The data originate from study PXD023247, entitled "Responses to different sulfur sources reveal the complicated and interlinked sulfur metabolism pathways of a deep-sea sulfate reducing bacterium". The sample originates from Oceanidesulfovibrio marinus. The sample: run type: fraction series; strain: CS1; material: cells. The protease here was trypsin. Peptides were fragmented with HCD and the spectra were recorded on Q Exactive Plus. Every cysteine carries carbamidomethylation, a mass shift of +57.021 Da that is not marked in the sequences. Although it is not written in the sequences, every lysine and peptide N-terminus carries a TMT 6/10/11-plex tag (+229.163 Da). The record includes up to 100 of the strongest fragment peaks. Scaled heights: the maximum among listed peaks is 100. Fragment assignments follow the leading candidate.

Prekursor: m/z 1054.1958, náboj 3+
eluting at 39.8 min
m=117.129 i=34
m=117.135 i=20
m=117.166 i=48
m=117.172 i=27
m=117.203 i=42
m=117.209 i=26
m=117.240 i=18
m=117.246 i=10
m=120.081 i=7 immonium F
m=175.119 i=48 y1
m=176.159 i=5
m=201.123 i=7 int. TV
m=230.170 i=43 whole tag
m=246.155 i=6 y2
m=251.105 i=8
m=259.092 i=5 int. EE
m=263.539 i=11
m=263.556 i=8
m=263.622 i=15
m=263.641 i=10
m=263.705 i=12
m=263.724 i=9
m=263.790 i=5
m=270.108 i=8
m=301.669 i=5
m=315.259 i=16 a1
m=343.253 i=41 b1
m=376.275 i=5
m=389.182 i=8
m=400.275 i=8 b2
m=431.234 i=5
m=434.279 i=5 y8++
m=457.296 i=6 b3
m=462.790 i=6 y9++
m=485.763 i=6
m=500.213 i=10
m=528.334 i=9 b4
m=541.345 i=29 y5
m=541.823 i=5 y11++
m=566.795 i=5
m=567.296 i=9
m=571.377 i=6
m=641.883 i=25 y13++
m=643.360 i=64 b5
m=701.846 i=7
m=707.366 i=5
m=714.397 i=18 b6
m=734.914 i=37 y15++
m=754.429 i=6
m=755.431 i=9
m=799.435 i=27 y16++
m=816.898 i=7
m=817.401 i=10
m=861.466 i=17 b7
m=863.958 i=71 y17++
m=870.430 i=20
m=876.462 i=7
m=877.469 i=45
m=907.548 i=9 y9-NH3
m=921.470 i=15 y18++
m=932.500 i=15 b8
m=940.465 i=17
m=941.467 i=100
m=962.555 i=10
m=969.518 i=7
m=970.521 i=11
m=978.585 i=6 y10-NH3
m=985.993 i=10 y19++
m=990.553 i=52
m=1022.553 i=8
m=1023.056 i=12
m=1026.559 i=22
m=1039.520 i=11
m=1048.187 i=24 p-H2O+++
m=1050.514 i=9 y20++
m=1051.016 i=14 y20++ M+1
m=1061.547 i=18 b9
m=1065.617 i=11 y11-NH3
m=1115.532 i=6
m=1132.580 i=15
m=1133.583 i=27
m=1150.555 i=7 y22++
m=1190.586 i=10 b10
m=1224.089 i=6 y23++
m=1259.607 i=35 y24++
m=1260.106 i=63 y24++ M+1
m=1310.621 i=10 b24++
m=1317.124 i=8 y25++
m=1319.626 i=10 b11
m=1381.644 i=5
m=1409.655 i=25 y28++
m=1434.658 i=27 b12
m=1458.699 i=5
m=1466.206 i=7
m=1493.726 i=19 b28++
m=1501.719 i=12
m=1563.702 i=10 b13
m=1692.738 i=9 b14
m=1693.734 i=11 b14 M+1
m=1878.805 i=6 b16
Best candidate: LGGADAFAEEEDEEGETVSAGGLRPVVAR 0.99
Mods: only the fixed ones; Calculated monoisotopic mass: 3159.5523 Da; Mass error: +4.2 ppm; Explained intensity: 52%; Bond coverage: 21 of 28; Protein: Transcription-repair-coupling factor (mfd, A0ABX6NC67); Position in protein: 317-345; Organism: Oceanidesulfovibrio marinus